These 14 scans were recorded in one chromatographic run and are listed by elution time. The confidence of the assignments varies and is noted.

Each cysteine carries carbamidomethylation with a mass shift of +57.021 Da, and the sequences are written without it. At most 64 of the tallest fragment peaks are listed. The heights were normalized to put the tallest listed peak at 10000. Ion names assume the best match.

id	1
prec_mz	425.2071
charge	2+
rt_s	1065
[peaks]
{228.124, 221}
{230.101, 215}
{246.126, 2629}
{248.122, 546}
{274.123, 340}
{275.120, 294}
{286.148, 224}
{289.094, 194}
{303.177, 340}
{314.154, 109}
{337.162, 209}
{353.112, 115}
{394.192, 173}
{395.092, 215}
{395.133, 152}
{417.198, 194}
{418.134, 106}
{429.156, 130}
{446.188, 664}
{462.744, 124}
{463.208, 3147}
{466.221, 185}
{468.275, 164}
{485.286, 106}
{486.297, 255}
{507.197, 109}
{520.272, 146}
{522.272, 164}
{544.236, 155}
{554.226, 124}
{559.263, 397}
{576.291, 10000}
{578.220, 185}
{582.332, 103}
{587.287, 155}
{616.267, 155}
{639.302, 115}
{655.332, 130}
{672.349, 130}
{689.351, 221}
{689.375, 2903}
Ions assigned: nothing assigned
Plausible peptides: not identified

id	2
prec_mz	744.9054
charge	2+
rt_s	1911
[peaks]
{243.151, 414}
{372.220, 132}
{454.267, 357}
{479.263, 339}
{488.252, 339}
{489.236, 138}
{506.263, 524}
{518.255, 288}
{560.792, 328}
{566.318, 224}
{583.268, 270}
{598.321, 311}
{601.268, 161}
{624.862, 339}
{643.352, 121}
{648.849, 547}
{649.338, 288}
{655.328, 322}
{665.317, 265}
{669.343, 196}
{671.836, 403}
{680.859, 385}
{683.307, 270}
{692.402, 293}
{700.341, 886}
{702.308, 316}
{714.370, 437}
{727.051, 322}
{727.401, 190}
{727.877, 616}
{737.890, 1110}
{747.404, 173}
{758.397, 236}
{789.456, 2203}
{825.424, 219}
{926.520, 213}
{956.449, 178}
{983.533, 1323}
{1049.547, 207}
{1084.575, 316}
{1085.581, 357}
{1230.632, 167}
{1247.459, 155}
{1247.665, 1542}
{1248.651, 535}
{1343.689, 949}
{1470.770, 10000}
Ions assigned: 692.402 (y(5)), 789.456 (y(6) +P), 926.520 (y(7) +H), 983.533 (y(8) +G), 1084.575 (y(9) +T), 1247.665 (y(10) +Y), 680.859 (y(11)^2 +I), 506.263 (b(4)), 700.341 (b(6) +GH), 598.321 (b(10)^2), 671.836 (b(11)^2 +F), 1230.632 (y(10)-NH3), 1343.689 (y(11)-NH3), 488.252 (b(4)-H2O), 489.236 (b(4)-NH3), 683.307 (b(6)-NH3), 1049.547 (b(9)-NH3), 643.352 (PLREF internal), 1085.581 (y(9) M+1)
Plausible peptides:
1) QIYTGHPLREFK (confidence 99%)
PTMs: none
Precursor error: +5.2 ppm
Explained intensity: 37%
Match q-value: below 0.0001
Order not shown by the fragments: L8-E10

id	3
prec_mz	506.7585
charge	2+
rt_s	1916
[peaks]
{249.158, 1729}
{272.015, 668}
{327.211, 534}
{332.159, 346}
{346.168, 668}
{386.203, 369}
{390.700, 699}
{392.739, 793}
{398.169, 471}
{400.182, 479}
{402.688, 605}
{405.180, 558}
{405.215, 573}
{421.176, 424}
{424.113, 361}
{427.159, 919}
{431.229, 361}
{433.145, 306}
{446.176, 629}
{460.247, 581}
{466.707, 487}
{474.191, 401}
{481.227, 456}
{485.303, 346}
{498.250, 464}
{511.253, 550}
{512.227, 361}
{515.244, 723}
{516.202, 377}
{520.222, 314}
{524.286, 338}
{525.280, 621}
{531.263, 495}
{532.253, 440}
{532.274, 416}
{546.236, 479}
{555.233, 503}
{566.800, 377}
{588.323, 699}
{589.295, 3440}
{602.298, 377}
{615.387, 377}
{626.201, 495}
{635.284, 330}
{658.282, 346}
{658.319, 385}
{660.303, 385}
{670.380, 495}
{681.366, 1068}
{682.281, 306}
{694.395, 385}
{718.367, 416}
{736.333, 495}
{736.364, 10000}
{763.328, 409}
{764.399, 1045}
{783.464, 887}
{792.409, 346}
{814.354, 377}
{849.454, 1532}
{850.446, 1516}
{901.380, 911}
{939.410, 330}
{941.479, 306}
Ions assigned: 511.253 (y(4)), 681.366 (y(6) +LG), 941.479 (y(8) +IM(ox)), 332.159 (b(3) +AIM(ox)), 589.295 (b(6) +LGS), 764.399 (y(7)-CH4SO), 498.250 (prec-NH3^2)
Plausible peptides:
1) AIM(ox)LGSNYK (confidence 85%)
PTMs: oxidation on M3
Precursor error: -3.4 ppm
Explained intensity: 15%
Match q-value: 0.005
Protein match: TonB-linked outer membrane protein, SusC/RagA family (SAMN05444388_103166, A0A1M5KPX7)
Organism: Flavobacterium johnsoniae
Order not shown by the fragments: I2-M3, L4-G5, N7-K9

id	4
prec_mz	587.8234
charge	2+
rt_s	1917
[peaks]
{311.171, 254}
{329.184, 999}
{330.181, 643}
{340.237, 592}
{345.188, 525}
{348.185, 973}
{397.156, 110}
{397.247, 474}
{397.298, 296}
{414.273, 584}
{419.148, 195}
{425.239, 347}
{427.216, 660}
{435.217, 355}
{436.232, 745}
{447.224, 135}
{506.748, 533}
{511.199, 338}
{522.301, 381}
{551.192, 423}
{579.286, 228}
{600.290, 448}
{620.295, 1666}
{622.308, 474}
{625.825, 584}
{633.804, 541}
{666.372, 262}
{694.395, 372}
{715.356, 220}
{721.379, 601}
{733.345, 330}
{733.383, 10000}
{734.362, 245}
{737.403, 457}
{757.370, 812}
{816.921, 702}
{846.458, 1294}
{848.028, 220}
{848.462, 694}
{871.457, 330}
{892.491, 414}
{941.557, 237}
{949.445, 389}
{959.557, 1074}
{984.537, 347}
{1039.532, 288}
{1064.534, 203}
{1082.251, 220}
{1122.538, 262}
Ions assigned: 348.185 (y(4)), 435.217 (y(5) +S), 620.295 (y(7) +GQ), 733.383 (y(8) +I), 846.458 (y(9) +I), 959.557 (y(10) +L), 329.184 (b(3) +TNL), 330.181 (y(4)-H2O), 715.356 (y(8)-H2O), 941.557 (y(10)-H2O), 311.171 (b(3)-H2O), 425.239 (b(4)-NH3)
Plausible peptides:
1) TNLIIGQSGSGK (confidence 99%)
PTMs: none
Precursor error: -2.6 ppm
Explained intensity: 54%
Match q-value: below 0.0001
Order not shown by the fragments: T1-N2, G6-Q7, G9-K12

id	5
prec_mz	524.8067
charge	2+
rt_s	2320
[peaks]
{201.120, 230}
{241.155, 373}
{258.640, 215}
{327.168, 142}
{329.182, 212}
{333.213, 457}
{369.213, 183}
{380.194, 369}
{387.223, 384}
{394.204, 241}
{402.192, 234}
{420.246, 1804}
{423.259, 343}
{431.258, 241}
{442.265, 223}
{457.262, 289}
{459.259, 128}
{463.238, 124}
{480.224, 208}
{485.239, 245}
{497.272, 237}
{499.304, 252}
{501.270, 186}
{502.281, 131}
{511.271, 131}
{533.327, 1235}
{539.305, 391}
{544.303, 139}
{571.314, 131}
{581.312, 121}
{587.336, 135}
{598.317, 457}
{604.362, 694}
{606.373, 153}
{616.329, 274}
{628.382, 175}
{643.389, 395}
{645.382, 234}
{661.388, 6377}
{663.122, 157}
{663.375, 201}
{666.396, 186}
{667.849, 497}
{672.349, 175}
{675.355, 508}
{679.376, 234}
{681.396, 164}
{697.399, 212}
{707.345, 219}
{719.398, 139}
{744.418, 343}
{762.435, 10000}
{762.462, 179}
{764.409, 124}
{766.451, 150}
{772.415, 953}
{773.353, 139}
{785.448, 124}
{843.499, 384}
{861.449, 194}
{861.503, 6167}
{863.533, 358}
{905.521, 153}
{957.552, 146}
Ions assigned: 333.213 (y(3) +SVK), 420.246 (y(4) +S), 533.327 (y(5) +I), 604.362 (y(6) +A), 661.388 (y(7) +G), 762.435 (y(8) +T), 861.503 (y(9) +V), 431.258 (y(9)^2), 387.223 (b(4)), 587.336 (y(6)-NH3), 643.389 (y(7)-H2O), 744.418 (y(8)-H2O), 843.499 (y(9)-H2O), 369.213 (b(4)-H2O), 497.272 (b(6)-H2O), 697.399 (b(8)-H2O), 329.182 (VTGA internal)
Plausible peptides:
1) SVVTGAISSVK at M+1 (confidence 90%)
PTMs: none
Explained intensity: 73%
Order not shown by the fragments: S1-V2, S9-K11

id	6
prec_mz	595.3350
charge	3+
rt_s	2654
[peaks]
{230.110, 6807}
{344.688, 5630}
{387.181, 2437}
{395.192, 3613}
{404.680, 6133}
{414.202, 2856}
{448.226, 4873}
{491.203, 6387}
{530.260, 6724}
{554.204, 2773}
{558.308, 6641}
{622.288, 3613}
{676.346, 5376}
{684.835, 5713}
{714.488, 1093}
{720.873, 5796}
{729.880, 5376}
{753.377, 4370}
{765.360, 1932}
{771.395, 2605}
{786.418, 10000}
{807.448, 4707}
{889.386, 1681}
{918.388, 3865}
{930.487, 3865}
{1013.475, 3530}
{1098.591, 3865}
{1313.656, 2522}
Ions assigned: 344.688 (y(6)^2), 930.487 (y(8) +EI), 558.308 (y(10)^2 +GK), 729.880 (y(13)^2 +TQN), 786.418 (y(14)^2 +I), 1098.591 (y(10)-NH3), 720.873 (y(13)-H2O^2)
Plausible peptides:
1) LVITQNGKEILNQDAK (confidence 90%)
PTMs: none
Precursor error: -0.4 ppm
Explained intensity: 33%
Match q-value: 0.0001
Protein match: Uncharacterized protein (SAMN05444388_108177, A0A1M5RL74)
Organism: Flavobacterium johnsoniae
Order not shown by the fragments: L1-V2, T4-N6, G7-K8, E9-I10, L11-K16

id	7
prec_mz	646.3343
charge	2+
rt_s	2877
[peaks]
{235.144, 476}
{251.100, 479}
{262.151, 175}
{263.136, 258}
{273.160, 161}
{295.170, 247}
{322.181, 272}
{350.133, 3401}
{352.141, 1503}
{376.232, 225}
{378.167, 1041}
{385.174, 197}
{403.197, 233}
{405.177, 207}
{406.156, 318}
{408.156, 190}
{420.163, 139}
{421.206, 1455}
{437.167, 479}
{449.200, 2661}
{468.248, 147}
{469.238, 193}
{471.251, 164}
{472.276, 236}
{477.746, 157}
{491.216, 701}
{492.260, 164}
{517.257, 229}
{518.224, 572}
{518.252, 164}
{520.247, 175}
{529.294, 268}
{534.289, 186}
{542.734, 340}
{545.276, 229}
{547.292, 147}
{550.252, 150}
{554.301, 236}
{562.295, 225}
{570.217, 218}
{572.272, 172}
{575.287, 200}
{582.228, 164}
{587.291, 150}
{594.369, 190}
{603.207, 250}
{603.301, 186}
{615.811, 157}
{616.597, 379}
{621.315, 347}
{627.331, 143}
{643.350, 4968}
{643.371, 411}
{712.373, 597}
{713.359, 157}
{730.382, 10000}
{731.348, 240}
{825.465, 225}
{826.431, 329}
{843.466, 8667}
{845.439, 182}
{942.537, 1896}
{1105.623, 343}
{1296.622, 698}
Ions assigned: 262.151 (y(2) +SR), 643.350 (y(6)), 322.181 (y(6)^2), 730.382 (y(7) +S), 843.466 (y(8) +I), 942.537 (y(9) +V), 350.133 (b(3) +ADY), 449.200 (b(4) +V), 712.373 (y(7)-H2O), 713.359 (y(7)-NH3), 825.465 (y(8)-H2O), 826.431 (y(8)-NH3), 421.206 (a(4)), 235.144 (YV-CO internal), 263.136 (YV internal), 378.167 (DYV internal), 469.238 (PNGIS internal)
Plausible peptides:
1) ADYVISPNGISR (confidence 90%)
PTMs: none
Precursor error: -2.1 ppm
Explained intensity: 73%
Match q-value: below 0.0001
Protein match: Starch-binding associating with outer membrane (SAMN05444388_11738, A0A1M5VFK1)
Organism: Flavobacterium johnsoniae
Order not shown by the fragments: A1-Y3, P7-I10, S11-R12

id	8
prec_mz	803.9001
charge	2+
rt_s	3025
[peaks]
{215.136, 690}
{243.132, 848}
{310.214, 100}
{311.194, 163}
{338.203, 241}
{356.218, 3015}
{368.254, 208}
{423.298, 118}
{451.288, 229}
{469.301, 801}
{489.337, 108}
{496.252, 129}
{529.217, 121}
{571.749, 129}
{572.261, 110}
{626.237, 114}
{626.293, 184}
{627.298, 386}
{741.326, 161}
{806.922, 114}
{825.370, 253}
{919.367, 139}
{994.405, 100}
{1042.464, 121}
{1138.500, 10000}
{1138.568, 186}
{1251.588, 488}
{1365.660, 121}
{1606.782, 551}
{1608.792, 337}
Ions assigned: 825.370 (y(7)), 1138.500 (y(10) +PTD), 1251.588 (y(11) +I), 626.293 (y(11)^2), 243.132 (b(2) +EI), 356.218 (b(3) +I), 469.301 (b(4) +I), 338.203 (b(3)-H2O), 451.288 (b(4)-H2O), 215.136 (a(2))
Plausible peptides:
1) EIIIPTDSQNYEGK (confidence 90%)
PTMs: none
Precursor error: -1.8 ppm
Explained intensity: 83%
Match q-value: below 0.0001
Protein match: Hypothetical lipoprotein (Fjoh_2958, A5FFP7)
Organism: Flavobacterium johnsoniae
Order not shown by the fragments: E1-I2, P5-D7, S8-K14

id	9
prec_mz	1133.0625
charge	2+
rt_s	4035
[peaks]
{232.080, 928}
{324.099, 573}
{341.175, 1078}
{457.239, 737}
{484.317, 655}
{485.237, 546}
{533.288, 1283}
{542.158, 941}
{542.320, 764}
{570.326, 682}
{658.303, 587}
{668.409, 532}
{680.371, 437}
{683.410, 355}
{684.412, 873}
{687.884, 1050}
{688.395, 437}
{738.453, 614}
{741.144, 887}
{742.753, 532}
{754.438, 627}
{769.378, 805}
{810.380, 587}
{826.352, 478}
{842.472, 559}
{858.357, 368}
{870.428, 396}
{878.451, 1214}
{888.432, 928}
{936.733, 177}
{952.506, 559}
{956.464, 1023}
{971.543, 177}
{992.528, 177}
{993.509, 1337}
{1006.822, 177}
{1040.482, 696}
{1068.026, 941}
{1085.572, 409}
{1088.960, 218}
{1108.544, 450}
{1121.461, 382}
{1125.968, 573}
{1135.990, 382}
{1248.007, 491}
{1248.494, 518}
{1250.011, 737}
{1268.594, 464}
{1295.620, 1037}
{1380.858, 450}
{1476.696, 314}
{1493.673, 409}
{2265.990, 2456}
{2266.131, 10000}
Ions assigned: 533.288 (y(5)), 680.371 (y(6) +F), 878.451 (y(8) +PT), 1295.620 (y(12)), 457.239 (b(6)), 570.326 (b(7) +I), 683.410 (b(8) +L), 754.438 (b(9) +A), 1493.673 (y(14)-H2O), 952.506 (b(11)-H2O)
Plausible peptides:
1) AGASAVILASEDSTNPTFSGIEK (confidence 90%)
PTMs: none
Precursor error: -3.0 ppm
Explained intensity: 16%
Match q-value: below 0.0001
Protein match: Formate-dependent phosphoribosylglycinamide formyltransferase (purT, A5FJ49)
Organism: Flavobacterium johnsoniae
Order not shown by the fragments: A1-V6, S10-E11, D12-N15, P16-T17, S19-K23

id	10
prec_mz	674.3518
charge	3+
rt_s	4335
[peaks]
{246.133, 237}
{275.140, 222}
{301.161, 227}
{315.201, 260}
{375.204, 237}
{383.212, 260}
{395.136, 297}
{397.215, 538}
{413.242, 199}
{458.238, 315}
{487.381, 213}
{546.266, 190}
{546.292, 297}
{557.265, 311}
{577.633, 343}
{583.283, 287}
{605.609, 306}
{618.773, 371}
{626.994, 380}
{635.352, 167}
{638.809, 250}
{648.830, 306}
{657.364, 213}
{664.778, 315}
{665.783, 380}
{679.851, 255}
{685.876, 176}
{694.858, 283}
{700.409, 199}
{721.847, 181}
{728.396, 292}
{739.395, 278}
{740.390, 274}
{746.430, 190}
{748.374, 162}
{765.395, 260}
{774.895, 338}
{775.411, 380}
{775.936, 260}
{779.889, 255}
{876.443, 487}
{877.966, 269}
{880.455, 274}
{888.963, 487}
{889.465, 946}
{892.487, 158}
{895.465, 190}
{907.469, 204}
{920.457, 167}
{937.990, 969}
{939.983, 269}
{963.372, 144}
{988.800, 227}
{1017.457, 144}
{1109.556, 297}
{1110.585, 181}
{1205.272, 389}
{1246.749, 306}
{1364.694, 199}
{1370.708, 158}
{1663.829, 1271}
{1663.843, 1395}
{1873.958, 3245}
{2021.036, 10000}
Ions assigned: 375.204 (y(3) +EAR), 635.352 (y(5) +FI), 892.487 (y(7) +KE), 1364.694 (y(12)), 739.395 (y(13)^2 +I), 774.895 (y(14)^2 +A), 1663.829 (y(15) +D), 888.963 (y(16)^2 +L), 1873.958 (y(17) +P), 657.364 (b(6)), 728.396 (b(7) +A), 546.266 (y(9)-NH3^2), 638.809 (y(11)-NH3^2), 880.455 (y(16)-NH3^2), 895.465 (b(9)-H2O), 700.409 (a(7)), 2021.036 (prec), 413.242 (LDAI internal), 889.465 (y(16)^2 M+1)
Plausible peptides:
1) FPLDAIAQGTDKEFIEAR (confidence 99%)
PTMs: none
Precursor error: +3.5 ppm
Explained intensity: 57%
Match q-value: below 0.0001
Protein match: NADP-dependent 3-hydroxy acid dehydrogenase YdfG (SAMN05444388_104394, A0A1M5N215)
Organism: Flavobacterium johnsoniae
Order not shown by the fragments: Q8-D11, K12-E13, F14-I15, E16-R18

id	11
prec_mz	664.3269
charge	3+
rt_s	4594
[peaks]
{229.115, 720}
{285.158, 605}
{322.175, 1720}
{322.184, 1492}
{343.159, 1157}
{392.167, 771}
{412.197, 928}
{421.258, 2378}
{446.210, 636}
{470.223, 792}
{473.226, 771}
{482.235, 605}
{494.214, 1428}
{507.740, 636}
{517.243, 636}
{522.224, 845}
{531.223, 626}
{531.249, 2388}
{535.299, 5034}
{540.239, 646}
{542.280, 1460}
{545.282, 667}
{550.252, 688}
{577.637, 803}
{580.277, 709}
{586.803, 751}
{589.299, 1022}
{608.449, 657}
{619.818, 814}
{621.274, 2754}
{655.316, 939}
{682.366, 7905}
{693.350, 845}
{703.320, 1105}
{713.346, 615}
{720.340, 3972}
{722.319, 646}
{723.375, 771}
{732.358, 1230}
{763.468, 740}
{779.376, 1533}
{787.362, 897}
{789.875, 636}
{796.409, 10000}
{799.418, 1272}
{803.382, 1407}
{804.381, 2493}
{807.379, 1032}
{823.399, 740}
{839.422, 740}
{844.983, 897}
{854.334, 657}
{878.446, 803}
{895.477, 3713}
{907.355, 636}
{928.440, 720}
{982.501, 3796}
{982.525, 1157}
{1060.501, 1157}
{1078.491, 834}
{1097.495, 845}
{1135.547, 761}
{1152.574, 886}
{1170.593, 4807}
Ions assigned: 322.184 (y(2) +FR), 421.258 (y(3) +V), 535.299 (y(4) +N), 682.366 (y(5) +F), 796.409 (y(6) +N), 895.477 (y(7) +V), 982.501 (y(8) +S), 542.280 (y(9)^2 +T), 1170.593 (y(10) +S), 621.274 (b(5)), 720.340 (b(6) +V), 779.376 (y(6)-NH3), 878.446 (y(7)-NH3), 1152.574 (y(10)-H2O), 703.320 (b(6)-NH3), 803.382 (b(7)-H2O), 1078.491 (b(10)-H2O), 343.159 (VDQ internal)
Plausible peptides:
1) FMVDQVTSTSVNFNVFR (confidence 99%)
PTMs: none
Precursor error: -1.5 ppm
Explained intensity: 57%
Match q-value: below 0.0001
Protein match: RagB/SusD domain protein (Fjoh_0404, A5FMX2)
Organism: Flavobacterium johnsoniae
Order not shown by the fragments: F1-Q5, F16-R17

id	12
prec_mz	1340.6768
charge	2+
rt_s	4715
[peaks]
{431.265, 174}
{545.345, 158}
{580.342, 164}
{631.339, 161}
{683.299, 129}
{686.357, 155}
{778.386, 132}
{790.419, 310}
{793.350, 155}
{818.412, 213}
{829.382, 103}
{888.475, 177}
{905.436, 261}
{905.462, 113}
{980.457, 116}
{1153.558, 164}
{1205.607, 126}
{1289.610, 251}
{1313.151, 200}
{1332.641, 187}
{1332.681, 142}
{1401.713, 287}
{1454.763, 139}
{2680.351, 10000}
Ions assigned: 431.265 (y(4)), 888.475 (y(8)), 818.412 (b(7)), 905.436 (b(8) +S), 686.357 (b(6)-H2O), 2680.351 (prec)
Plausible peptides:
1) IEFISNNSPSISFIENTQDIIGNK (confidence 60%)

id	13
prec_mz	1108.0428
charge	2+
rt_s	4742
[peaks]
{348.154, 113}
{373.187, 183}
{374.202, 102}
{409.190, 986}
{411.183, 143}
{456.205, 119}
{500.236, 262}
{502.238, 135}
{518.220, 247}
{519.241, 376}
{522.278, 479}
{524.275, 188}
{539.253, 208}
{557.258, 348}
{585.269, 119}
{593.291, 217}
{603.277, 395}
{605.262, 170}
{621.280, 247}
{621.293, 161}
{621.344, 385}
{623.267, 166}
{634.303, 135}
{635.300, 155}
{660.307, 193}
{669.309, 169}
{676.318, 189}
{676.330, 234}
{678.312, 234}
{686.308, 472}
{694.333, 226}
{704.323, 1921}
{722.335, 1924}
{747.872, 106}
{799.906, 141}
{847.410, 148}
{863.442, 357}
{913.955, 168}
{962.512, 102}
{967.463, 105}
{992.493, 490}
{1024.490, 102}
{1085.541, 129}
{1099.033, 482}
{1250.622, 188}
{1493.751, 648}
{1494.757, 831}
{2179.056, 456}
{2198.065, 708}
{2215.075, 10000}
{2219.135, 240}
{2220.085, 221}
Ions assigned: 409.190 (y(3) +MMK), 522.278 (y(4) +I), 621.344 (y(5) +V), 863.442 (y(7) +NQ), 992.493 (y(8) +E), 1493.751 (y(13)), 621.293 (b(6)), 722.335 (b(7) +T), 373.187 (b(4)-H2O), 502.238 (b(5)-H2O), 603.277 (b(6)-H2O), 704.323 (b(7)-H2O), 593.291 (a(6)), 1099.033 (prec-H2O^2), 2215.075 (prec), 1494.757 (y(13) M+1)
Plausible peptides:
1) GFSVETTPFGSIENQVIMMK (confidence 90%)
PTMs: none
Precursor error: +0.4 ppm
Explained intensity: 72%
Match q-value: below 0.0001
Protein match: Regulator of cell morphogenesis and NO signaling (SAMN05444388_11232, A0A1M6ZMF3)
Organism: Flavobacterium johnsoniae
Order not shown by the fragments: G1-T6, P8-I12, N14-Q15, M18-K20

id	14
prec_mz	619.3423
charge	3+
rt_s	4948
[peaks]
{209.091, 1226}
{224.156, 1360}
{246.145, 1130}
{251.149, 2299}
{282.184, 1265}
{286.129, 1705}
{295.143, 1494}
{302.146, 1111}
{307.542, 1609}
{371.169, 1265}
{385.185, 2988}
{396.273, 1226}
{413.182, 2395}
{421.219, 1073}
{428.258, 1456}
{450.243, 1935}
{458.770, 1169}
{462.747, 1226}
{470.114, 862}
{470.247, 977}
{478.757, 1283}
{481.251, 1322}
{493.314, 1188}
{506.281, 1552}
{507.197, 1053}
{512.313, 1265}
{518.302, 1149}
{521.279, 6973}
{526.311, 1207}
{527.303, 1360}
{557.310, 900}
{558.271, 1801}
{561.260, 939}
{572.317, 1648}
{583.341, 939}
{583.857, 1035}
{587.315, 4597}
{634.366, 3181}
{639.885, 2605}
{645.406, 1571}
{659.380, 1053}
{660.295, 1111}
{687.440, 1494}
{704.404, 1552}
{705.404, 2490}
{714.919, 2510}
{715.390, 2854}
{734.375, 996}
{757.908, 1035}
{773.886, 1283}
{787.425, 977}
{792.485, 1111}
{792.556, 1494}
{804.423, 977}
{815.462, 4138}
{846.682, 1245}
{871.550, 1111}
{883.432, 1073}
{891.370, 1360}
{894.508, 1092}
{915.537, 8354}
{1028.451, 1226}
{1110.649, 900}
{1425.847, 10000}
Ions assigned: 450.243 (y(4)), 521.279 (y(5) +A), 634.366 (y(6) +I), 705.404 (y(7) +A), 915.537 (y(9) +PL), 583.341 (y(11)^2 +LH), 639.885 (y(12)^2 +L), 1425.847 (y(13) +F), 815.462 (y(15)^2 +GF), 804.423 (b(7)), 209.091 (b(2)-H2O), 413.182 (b(4)-H2O), 659.380 (b(12)-H2O^2), 302.146 (PGF internal)
Plausible peptides:
1) EPGFFLLHPLAIAAFGR (confidence 99%)
PTMs: none
Precursor error: -5.1 ppm
Explained intensity: 40%
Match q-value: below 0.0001
Order not shown by the fragments: E1-P2, G3-F4, P9-L10, A14-R17

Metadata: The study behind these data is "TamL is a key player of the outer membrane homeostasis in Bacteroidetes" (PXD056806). Material from Flavobacterium johnsoniae was analysed. Recorded for this sample: medium: CYE medium. The proteins were cleaved with trypsin. Data were collected on timsTOF Pro.